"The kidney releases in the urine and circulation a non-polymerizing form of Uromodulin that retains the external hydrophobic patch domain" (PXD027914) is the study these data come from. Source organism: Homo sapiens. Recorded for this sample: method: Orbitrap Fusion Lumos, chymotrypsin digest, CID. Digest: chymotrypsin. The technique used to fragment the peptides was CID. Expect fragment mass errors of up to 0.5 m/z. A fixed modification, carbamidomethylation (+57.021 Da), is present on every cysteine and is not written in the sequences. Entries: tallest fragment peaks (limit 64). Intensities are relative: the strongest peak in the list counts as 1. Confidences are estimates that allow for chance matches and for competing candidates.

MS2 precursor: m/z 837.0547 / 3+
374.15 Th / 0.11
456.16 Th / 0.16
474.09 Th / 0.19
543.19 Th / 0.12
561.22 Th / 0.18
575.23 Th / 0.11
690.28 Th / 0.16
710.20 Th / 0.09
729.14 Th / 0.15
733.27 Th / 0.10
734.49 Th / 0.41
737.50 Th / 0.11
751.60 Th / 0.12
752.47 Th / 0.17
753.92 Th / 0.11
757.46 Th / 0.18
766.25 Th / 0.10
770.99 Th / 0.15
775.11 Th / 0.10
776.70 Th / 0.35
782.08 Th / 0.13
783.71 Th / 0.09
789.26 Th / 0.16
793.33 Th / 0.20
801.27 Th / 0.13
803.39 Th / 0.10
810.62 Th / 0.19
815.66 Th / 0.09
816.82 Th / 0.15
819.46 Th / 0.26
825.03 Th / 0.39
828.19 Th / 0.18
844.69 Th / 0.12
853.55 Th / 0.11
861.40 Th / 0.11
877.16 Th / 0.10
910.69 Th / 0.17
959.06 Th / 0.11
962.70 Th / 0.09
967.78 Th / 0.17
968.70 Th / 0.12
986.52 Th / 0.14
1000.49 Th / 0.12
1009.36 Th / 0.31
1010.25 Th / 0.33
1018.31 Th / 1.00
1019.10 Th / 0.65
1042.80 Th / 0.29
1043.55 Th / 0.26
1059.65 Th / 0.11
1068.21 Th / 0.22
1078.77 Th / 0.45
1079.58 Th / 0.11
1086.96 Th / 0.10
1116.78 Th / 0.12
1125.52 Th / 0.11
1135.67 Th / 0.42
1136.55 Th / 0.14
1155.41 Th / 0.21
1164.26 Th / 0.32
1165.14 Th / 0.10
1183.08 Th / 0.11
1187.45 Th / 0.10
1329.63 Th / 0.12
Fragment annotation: y8 (861.40); y14^2 (810.62); y16^2 +IS (910.69); y18^2 +TD (1018.31); y19^2 +V (1068.21); y20^2 +D (1125.52); y21^2 +N[+0.9840] (1183.08); y21^3 (789.26); b5 (474.09); b6 +T (575.23); b7 +D (690.28); b8 +I (803.39); b15^2 (825.03); b18^2 +PPE (986.52); b20^2 +IA (1078.77); b22^2 +N[+0.9840]G (1164.26); b22^3 (776.70); b5-H2O (456.16)
Candidates:
  SGN[+0.9840]DVTDISDDRFPKPPEIAN[+0.9840]GY - 95%
Modifications: deamidation on N3 and deamidation on N21
Precursor error: +5.2 ppm
Bonds covered: 12 of 22
From protein: Haptoglobin-related protein (HPR, P00739)
Position in protein: 22-44
Observed mass: 2508.142 Da
Order not shown by the fragments: S1-G2, D10-K15, P16-E18, I19-A20, N21-G22